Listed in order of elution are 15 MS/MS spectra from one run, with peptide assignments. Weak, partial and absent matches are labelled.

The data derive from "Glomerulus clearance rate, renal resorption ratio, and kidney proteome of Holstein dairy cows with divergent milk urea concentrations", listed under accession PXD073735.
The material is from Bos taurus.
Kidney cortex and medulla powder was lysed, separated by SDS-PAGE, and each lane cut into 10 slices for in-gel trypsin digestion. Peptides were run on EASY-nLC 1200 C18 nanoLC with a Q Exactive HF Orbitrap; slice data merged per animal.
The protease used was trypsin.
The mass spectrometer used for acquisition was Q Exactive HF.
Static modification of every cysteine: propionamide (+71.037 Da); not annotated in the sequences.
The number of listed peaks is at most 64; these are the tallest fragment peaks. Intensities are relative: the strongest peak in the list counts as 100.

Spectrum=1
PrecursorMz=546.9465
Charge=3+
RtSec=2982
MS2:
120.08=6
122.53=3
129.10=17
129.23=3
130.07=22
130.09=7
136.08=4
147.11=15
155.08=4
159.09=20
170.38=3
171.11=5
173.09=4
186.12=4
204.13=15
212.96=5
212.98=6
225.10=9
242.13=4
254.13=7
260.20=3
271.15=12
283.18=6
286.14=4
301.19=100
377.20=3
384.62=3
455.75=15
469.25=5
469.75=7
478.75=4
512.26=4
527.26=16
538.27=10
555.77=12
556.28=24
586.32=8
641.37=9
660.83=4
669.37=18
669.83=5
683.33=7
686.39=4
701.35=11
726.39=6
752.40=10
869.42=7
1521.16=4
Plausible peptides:
* NRPTSIT[Dehydrated]WDGLDPGK (0.70)
* NRPTSITWD[Dehydrated]GLDPGK (0.15)
Fragment ions (best match): [(129.10, "y1-H2O"), (130.09, "y1-NH3"), (147.11, "y1"), (155.08, "PG internal"), (159.09, "immonium W"), (171.11, "GL internal"), (186.12, "y2-H2O"), (204.13, "y2"), (254.13, "b2-NH3"), (271.15, "b2"), (283.18, "y3-H2O"), (286.14, "PTS internal"), (301.19, "y3"), (469.25, "b4"), (469.75, "b8^2"), (527.26, "b9^2"), (538.27, "b5-H2O"), (555.77, "b10^2"), (556.28, "b5"), (586.32, "y6"), (641.37, "a6"), (660.83, "b12-H2O^2"), (669.37, "b6"), (669.83, "b12^2"), (683.33, "y7-H2O"), (701.35, "y7"), (752.40, "b7"), (869.42, "y8-H2O")]

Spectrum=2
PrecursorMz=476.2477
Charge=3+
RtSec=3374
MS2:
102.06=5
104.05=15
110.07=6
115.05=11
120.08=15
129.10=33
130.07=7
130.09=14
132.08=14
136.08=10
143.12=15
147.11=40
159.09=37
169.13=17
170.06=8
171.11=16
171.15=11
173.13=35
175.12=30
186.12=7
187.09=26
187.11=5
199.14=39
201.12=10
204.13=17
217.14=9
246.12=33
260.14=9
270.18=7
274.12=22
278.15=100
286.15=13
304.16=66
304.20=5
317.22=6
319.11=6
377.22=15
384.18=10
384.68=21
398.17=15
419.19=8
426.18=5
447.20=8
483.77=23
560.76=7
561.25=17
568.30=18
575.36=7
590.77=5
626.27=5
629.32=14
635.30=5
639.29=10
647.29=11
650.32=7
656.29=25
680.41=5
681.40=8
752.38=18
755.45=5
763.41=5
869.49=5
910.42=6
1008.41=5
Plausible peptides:
* SWWPNTSHIIGK via the M+1 peak (0.99)
Formula: C67H96N18O17
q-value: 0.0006
Taxon: Bos taurus
Residues the ladder does not order: S1-W2, T6-I9
Fragment ions: [(110.07, "immonium H"), (129.10, "y1-H2O"), (130.09, "y1-NH3"), (147.11, "y1"), (159.09, "immonium W"), (186.12, "y2-H2O"), (187.11, "y2-NH3"), (204.13, "y2"), (246.12, "a2"), (274.12, "b2"), (317.22, "y3"), (483.77, "y9^2"), (568.30, "y10-NH3^2"), (650.32, "PNTSHI internal"), (755.45, "y7"), (869.49, "y8")]

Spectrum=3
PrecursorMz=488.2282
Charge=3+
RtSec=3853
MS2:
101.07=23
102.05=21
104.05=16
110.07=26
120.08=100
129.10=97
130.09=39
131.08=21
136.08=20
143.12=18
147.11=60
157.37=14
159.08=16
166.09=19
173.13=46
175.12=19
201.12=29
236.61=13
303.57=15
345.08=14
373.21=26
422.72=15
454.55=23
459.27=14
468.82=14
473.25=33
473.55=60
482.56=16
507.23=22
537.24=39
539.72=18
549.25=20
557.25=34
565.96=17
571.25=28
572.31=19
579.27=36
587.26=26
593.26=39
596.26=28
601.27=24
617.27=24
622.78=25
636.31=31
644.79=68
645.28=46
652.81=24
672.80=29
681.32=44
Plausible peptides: no confident match

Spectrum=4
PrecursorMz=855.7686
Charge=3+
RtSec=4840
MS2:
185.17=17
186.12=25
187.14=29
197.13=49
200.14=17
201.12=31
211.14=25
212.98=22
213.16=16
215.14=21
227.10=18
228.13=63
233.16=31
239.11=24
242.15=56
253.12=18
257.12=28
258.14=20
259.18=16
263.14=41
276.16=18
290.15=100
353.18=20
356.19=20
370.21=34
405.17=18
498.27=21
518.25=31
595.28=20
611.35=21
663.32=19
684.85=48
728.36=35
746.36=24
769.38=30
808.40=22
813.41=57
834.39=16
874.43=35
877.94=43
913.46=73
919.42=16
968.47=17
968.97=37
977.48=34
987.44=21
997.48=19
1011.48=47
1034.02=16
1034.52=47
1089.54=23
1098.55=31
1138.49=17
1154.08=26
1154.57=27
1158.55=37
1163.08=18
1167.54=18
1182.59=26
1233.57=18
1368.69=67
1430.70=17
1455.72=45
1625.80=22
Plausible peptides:
* AAVQQLQ[Deamidated]AEGLSPLFHQLDIDDR (0.90)
Formula: C112H177N31O38
Mass error: -1.2 ppm
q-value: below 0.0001
Taxon: Bos taurus
Residues the ladder does not order: A1-V3, P13-L14, L18-D19, D22-R23
Fragment ions: [(200.14, "VQ-CO internal"), (201.12, "LS internal"), (211.14, "PL internal"), (228.13, "VQ internal"), (242.15, "b3"), (257.12, "QQ internal"), (258.14, "GLS internal"), (290.15, "y2"), (353.18, "b4-NH3"), (356.19, "VQQ internal"), (370.21, "b4"), (405.17, "y3"), (498.27, "b5"), (518.25, "y4"), (611.35, "b6"), (684.85, "y11^2"), (728.36, "y12^2"), (746.36, "y6"), (813.41, "y14^2"), (874.43, "y7"), (877.94, "y15^2"), (913.46, "y16^2"), (968.97, "y17-H2O^2"), (997.48, "b10"), (1011.48, "y8"), (1034.52, "y18^2"), (1089.54, "y19-H2O^2"), (1098.55, "y19^2"), (1154.08, "y20-NH3^2"), (1158.55, "y9"), (1368.69, "y11"), (1455.72, "y12"), (1625.80, "y14")]

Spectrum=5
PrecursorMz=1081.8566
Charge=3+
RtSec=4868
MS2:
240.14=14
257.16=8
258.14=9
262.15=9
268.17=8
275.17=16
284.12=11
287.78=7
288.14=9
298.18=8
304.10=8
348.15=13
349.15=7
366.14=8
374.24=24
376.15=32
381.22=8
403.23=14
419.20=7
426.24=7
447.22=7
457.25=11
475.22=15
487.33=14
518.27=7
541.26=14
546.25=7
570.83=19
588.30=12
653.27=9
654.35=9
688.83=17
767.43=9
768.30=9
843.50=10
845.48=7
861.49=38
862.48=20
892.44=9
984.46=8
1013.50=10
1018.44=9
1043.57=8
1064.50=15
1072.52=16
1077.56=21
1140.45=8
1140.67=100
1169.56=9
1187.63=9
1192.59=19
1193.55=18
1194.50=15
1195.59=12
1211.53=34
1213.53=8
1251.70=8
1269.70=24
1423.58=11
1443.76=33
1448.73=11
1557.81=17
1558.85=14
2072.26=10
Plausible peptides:
* FMNCGQTCIAPDYVLCEPSLQDLIVQK via the M+2 peak (0.90)
Formula: C141H225N35O44S4
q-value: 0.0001
Taxon: Bos taurus
Residues the ladder does not order: F1-D12, Y13-L15, P18-L20, Q21-L23, Q26-K27
Fragment ions: [(257.16, "y2-H2O"), (258.14, "y2-NH3"), (275.17, "y2"), (284.12, "APD internal"), (298.18, "PSL internal"), (374.24, "y3"), (376.15, "PDY internal"), (426.24, "PSLQ internal"), (475.22, "PDYV internal"), (487.33, "y4"), (541.26, "PSLQD internal"), (570.83, "y10^2"), (654.35, "PSLQDL internal"), (843.50, "y7"), (1140.67, "y10"), (1251.70, "y11-H2O"), (1269.70, "y11"), (1423.58, "b12"), (1443.76, "y12")]

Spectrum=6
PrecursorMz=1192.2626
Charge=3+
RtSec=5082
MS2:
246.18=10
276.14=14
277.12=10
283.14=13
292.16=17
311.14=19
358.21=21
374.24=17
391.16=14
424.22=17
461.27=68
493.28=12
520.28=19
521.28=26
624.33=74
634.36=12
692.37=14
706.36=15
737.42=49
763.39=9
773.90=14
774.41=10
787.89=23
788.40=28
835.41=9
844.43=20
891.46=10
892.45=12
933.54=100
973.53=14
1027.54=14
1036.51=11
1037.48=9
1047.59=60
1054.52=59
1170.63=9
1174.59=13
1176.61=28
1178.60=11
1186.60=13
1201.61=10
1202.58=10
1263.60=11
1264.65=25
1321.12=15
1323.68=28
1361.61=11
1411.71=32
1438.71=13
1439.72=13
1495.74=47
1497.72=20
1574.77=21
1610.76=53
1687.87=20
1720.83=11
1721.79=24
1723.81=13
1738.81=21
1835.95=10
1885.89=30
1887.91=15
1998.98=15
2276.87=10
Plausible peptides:
* YKLDKENYPIFYLFQDGDFENPVLYSGAVK via the M+2 peak (0.99)
Formula: C170H242N36O49
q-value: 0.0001
Taxon: Bos taurus
Residues the ladder does not order: Y1-K2, L3-D4, K5-N7, P9-I10, P22-V23, G27-A28, V29-K30
Fragment ions: [(246.18, "y2"), (276.14, "FQ internal"), (277.12, "FE internal"), (283.14, "FY-CO internal"), (292.16, "b2"), (311.14, "FY internal"), (358.21, "PIF internal"), (374.24, "y4"), (391.16, "FQD internal"), (424.22, "IFY internal"), (461.27, "y5"), (520.28, "b4"), (521.28, "YPIF internal"), (624.33, "y6"), (706.36, "b11^2"), (737.42, "y7"), (787.89, "b12^2"), (788.40, "b12^2 iso1"), (844.43, "b13^2"), (891.46, "b7"), (933.54, "y9"), (1036.51, "b8-H2O"), (1037.48, "b8-NH3"), (1047.59, "y10"), (1054.52, "b8"), (1176.61, "y11"), (1202.58, "y21-H2O^2"), (1263.60, "b20^2"), (1264.65, "b10"), (1323.68, "y12"), (1411.71, "b11"), (1438.71, "y13"), (1439.72, "y13 iso1"), (1495.74, "y14"), (1574.77, "b12"), (1610.76, "y15"), (1687.87, "b13"), (1720.83, "y16-H2O"), (1721.79, "y16-NH3"), (1738.81, "y16"), (1885.89, "y17"), (1998.98, "y18")]

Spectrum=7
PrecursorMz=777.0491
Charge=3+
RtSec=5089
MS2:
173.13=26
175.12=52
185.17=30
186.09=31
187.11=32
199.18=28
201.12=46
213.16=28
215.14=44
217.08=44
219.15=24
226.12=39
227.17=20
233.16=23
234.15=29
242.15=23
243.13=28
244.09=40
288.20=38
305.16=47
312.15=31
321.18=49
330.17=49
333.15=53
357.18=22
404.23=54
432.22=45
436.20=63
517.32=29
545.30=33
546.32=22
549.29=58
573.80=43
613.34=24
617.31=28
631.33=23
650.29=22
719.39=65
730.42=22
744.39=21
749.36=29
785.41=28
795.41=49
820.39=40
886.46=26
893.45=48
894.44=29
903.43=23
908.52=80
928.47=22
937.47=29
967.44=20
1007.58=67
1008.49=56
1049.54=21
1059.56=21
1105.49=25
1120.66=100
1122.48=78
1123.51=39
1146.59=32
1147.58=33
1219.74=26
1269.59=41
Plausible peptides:
* VSTSELISELFNDCGLLDSSK via the M+1 peak (0.99)
Formula: C99H162N24O38S
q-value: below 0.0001
Taxon: Bos taurus
Residues the ladder does not order: V1-S2, T3-L6, I7-L10, F11-N12, G15-L16, S20-K21
Fragment ions: [(187.11, "b2"), (234.15, "y2"), (312.15, "SEL-H2O internal"), (321.18, "y3"), (330.17, "SEL internal"), (357.18, "b4-H2O"), (436.20, "y4"), (549.29, "y5"), (617.31, "b6"), (719.39, "y7"), (893.45, "y8"), (928.47, "b9-H2O"), (1008.49, "y9"), (1059.56, "b10"), (1105.49, "y10-NH3"), (1269.59, "y11")]

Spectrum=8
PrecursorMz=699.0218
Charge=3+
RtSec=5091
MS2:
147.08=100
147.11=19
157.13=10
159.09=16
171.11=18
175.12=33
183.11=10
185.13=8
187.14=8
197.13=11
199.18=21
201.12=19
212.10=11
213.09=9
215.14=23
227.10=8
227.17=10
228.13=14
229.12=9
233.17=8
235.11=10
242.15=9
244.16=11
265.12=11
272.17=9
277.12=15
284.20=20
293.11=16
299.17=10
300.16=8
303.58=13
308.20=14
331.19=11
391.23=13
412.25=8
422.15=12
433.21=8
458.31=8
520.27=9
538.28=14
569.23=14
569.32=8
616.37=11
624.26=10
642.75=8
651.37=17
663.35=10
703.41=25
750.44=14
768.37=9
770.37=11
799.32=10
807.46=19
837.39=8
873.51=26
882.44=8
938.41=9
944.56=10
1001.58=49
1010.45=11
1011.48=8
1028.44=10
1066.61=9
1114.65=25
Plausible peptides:
* YEEFMVQTPPITELVGLQ via the M+1 peak (0.80)
Fragment ions: [(147.08, "y1"), (242.15, "y2-H2O"), (265.12, "a2"), (293.11, "b2"), (299.17, "y3-H2O"), (300.16, "y3-NH3"), (308.20, "PPI internal"), (422.15, "b3"), (538.28, "PPITE internal"), (569.23, "b4"), (651.37, "PPITEL internal"), (799.32, "b6"), (1028.44, "b8"), (1066.61, "y10")]

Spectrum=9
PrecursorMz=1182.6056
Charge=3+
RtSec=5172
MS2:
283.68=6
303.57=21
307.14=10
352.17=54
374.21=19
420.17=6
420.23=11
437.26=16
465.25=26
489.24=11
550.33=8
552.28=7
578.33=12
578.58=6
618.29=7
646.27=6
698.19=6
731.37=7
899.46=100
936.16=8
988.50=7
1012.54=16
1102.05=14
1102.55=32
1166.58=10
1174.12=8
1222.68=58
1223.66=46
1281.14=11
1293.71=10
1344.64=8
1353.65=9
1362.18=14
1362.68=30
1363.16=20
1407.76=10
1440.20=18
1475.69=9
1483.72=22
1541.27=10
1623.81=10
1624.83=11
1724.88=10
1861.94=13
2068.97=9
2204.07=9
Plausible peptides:
* GFFLLSGVYDLEPIMHTSENAPLLPALEDAQR via the M+2 peak (0.99)
Formula: C161H247N39O49S
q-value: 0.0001
Taxon: Bos taurus
Residues the ladder does not order: G1-F3, G7-V8, Y9-L11, P13-M15, S18-E19, P22-L23, P25-A26, L27-E28, A30-R32
Fragment ions: [(352.17, "b3"), (374.21, "y3"), (437.26, "a4"), (465.25, "b4"), (489.24, "y4"), (550.33, "a5"), (578.33, "b5"), (731.37, "y6"), (899.46, "y8"), (1012.54, "y9"), (1102.05, "y20^2"), (1102.55, "y20^2 iso1"), (1166.58, "y21^2"), (1222.68, "y11"), (1293.71, "y12"), (1353.65, "y24-NH3^2"), (1362.18, "y24^2"), (1362.68, "b25-H2O^2"), (1407.76, "y13"), (1440.20, "y26^2"), (1483.72, "y27^2"), (1623.81, "y15"), (1624.83, "y15 iso1"), (1724.88, "y16"), (1861.94, "y17")]

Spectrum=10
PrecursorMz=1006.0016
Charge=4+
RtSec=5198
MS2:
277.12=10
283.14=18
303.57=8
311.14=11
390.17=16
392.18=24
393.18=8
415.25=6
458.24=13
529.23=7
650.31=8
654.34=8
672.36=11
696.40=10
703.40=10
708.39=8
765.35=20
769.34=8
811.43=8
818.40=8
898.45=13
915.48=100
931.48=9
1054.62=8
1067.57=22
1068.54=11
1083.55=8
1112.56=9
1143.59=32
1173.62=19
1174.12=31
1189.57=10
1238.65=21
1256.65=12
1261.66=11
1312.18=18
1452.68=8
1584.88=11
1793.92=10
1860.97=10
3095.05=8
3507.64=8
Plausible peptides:
* TSLAGLEIGVLVNNVGM[Oxidation]SYEYPEYFLDIPDLDNTIK via the M+2 peak (0.35)
* TSLAGLEIGVLVN[Deamidated]NVGM[Oxidation]SYEYPEYFLDIPDLDNTIK via the M+1 peak (0.10)
* TSLAGLEIGVLVNN[Deamidated]VGM[Oxidation]SYEYPEYFLDIPDLDNTIK via the M+1 peak (0.10)
Fragment ions (best match): [(390.17, "EYP internal"), (458.24, "y8^2"), (654.34, "b7-H2O"), (672.36, "b7"), (703.40, "y6"), (765.35, "PEYFLD internal"), (898.45, "y8-NH3"), (915.48, "y8"), (1054.62, "b11"), (1143.59, "y10"), (1238.65, "y11-H2O"), (1256.65, "y11")]

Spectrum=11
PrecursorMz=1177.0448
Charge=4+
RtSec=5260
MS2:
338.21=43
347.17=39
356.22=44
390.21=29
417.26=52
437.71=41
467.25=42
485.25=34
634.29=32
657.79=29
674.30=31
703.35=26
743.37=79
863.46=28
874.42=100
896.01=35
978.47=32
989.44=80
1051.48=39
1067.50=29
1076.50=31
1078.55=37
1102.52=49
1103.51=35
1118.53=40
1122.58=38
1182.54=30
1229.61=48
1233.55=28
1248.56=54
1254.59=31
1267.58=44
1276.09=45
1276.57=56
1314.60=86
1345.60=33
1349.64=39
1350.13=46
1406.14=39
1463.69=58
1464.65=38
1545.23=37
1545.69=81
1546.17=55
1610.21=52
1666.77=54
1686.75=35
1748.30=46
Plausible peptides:
* ELLEFAQFGCYLEYDLFGTELFHYQFN[Deamidated]PDIDMPNDNKR via the M+1 peak (0.50)
* ELLEFAQFGCYLEYDLFGTELFHYQ[Deamidated]FNPDIDMPNDNKR via the M+1 peak (0.20)
* ELLEFAQFGCYLEYDLFGTELFHYQFNPDIDMPNDNKR via the M+2 peak (0.20)
Taxon: Bos taurus
Fragment ions (best match): [(338.21, "b3-H2O"), (347.17, "FAQ internal"), (356.22, "b3"), (417.26, "y3"), (437.71, "y7^2"), (467.25, "b4-H2O"), (485.25, "b4"), (743.37, "y6"), (874.42, "y7"), (989.44, "y8"), (1067.50, "y17-H2O^2"), (1076.50, "y17^2"), (1102.52, "y9"), (1267.58, "y21-H2O^2"), (1276.57, "y21^2"), (1314.60, "y11"), (1350.13, "y22^2"), (1545.69, "y25^2"), (1610.21, "y26^2"), (1666.77, "y27^2"), (1686.75, "y14-H2O"), (1748.30, "y28^2")]

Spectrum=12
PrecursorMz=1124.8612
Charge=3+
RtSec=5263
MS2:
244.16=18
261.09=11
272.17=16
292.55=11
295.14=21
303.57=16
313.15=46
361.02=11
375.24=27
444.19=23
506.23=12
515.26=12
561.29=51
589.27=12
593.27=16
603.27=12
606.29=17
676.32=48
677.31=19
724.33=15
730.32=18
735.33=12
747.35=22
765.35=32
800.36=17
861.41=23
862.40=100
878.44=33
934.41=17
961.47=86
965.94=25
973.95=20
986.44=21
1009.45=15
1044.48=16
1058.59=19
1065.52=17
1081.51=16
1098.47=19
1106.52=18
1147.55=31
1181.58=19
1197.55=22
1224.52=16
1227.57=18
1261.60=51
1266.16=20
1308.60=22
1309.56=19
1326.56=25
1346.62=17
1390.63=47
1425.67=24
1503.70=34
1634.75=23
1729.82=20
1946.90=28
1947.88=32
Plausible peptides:
* FSGTNVETDFVEVPSQMLENWVWDADSLR via the M+1 peak (0.99)
Formula: C150H219N37O50S
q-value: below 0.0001
Taxon: Bos taurus
Residues the ladder does not order: F1-V6, T8-F10, P14-Q16, A25-D26, S27-R29
Fragment ions: [(313.15, "PSQ internal"), (375.24, "y3"), (561.29, "y5"), (589.27, "b6-NH3"), (606.29, "b6"), (676.32, "y6"), (735.33, "b7"), (862.40, "y7"), (961.47, "y8"), (973.95, "y16^2"), (1098.47, "b10"), (1147.55, "y9"), (1197.55, "b11"), (1261.60, "y10"), (1308.60, "b12-H2O"), (1309.56, "b12-NH3"), (1326.56, "b12"), (1390.63, "y11"), (1425.67, "b13"), (1503.70, "y12"), (1634.75, "y13"), (1946.90, "y16")]

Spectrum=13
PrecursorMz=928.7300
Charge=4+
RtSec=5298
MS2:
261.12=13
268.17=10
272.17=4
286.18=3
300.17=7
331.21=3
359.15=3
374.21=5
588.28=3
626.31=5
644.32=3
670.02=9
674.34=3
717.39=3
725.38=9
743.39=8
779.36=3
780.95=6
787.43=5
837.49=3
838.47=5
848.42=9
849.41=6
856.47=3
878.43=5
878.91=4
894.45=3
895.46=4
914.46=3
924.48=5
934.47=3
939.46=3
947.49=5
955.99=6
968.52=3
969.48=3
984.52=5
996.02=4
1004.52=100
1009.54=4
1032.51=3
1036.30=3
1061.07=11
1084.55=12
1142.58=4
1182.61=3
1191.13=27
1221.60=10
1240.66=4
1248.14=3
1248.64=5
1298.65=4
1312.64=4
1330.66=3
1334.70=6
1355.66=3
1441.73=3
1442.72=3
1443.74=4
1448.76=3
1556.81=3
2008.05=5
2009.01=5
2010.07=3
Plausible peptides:
* ATLATDAVIGAMTNPYIPGSGYVLLHHVMGSLEGVR via the M+1 peak (0.98)
Formula: C165H264N44O49S2
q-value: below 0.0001
Taxon: Bos taurus
Residues the ladder does not order: A1-L3, A4-A7, G10-A11, G19-L24, G30-E33, G34-R36
Fragment ions: [(261.12, "PY internal"), (268.17, "b3-H2O"), (286.18, "b3"), (331.21, "y3"), (359.15, "ATDA internal"), (374.21, "PYI internal"), (626.31, "b7-H2O"), (644.32, "b7"), (670.02, "y19^3"), (717.39, "y7"), (725.38, "b8-H2O"), (743.39, "b8"), (838.47, "b9-H2O"), (848.42, "y8"), (856.47, "b9"), (947.49, "y9"), (955.99, "y18^2"), (984.52, "b11"), (996.02, "y19-NH3^2"), (1004.52, "y19^2"), (1061.07, "y20^2"), (1084.55, "y10"), (1142.58, "y21^2"), (1182.61, "y22-NH3^2"), (1191.13, "y22^2"), (1221.60, "y11"), (1248.14, "y23^2"), (1248.64, "y23^2 iso1"), (1298.65, "y24^2"), (1312.64, "b14-H2O"), (1330.66, "b14"), (1334.70, "y12"), (1355.66, "y25-NH3^2"), (2008.05, "y19")]

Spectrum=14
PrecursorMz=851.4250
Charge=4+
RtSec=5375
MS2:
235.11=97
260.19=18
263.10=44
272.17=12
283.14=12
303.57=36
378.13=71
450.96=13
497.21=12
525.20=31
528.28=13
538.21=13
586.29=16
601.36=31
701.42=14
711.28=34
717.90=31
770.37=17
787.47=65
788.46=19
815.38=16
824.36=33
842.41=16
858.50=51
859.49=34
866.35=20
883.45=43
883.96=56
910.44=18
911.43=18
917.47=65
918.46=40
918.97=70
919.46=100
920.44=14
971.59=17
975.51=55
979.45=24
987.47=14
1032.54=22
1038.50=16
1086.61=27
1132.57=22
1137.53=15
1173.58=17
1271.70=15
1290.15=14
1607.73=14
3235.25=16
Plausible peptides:
* DFDFWLSEVEALLASEDYGKDLASVNNLLK via the M+1 peak (0.99)
Formula: C155H233N35O51
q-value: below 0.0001
Taxon: Bos taurus
Residues the ladder does not order: D1-F2, S7-L12, S15-D17, Y18-K20, S24-V25, N26-L28, L29-K30
Fragment ions: [(235.11, "a2"), (260.19, "y2"), (263.10, "b2"), (378.13, "b3"), (525.20, "b4"), (601.36, "y5"), (711.28, "b5"), (717.90, "y13^2"), (787.47, "y7"), (824.36, "b6"), (858.50, "y8"), (883.45, "y16^2"), (910.44, "y17-NH3^2"), (918.97, "y17^2"), (971.59, "y9"), (975.51, "y18^2"), (1086.61, "y10")]

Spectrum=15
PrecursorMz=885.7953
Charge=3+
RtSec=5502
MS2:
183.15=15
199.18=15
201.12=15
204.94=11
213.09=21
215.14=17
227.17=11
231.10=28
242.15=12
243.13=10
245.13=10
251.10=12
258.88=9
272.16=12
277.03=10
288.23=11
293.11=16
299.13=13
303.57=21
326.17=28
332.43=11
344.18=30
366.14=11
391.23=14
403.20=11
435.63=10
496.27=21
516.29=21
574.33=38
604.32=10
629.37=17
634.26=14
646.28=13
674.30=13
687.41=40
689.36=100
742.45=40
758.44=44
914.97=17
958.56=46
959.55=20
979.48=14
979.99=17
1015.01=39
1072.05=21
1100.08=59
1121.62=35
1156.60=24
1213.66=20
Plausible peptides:
* ETILGLAETLEENVYSIALSLAQR, carrying a sodium ion in place of a proton (+21.982 Da) at an undetermined site (0.40)
Fragment ions: [(199.18, "IL-CO internal"), (201.12, "SI internal"), (213.09, "b2-H2O"), (215.14, "TI internal"), (227.17, "IL internal"), (231.10, "b2"), (242.15, "GLA internal"), (251.10, "YS internal"), (272.16, "SIA internal"), (326.17, "b3-H2O"), (344.18, "b3"), (496.27, "b5-H2O"), (574.33, "y5"), (687.41, "y6"), (758.44, "y7"), (914.97, "y16^2"), (958.56, "y9"), (979.48, "y17^2"), (1015.01, "y18^2"), (1100.08, "y20^2"), (1121.62, "y10"), (1156.60, "y21^2")]